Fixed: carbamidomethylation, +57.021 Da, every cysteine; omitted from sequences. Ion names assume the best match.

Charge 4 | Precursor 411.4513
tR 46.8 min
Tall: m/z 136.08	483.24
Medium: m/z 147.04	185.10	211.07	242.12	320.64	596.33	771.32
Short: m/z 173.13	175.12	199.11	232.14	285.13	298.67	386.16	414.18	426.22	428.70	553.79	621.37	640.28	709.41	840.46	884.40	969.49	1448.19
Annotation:
  136.08 imm. Y
  483.24 y(5)
  596.33 y(6)
  242.12 y(5)++
  185.10 y(3)++
  640.28 int(PEFHE)
  232.14 y(2)
  709.41 y(7)
  969.49 y(9)
  298.67 y(6)++
  414.18 int(EFH)
  426.22 y(4)
  840.46 y(8)
  175.12 y(1)
  553.79 y(10)++
  285.13 int(FH)
Peptide candidates: {"YPEFHEMLLGGHGR": 0.99}
Elemental formula: C74H107N21O20S
Calculated monoisotopic mass: 1641.7722 Da
Error: +2.4 ppm
Intensity explained: 76%
Cleavages seen: 10 of 13
Protein: Outer membrane protein, hypothetical (BruAb1_0920, Q57DK0)
Protein positions: 172-185
Taxon: Brucella abortus
Observed mass: 1641.776 Da

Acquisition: The material is from Brucella abortus. Recorded for this sample: strain: 104-M; material: cells. The sample was digested using trypsin. Recorded on Q Exactive.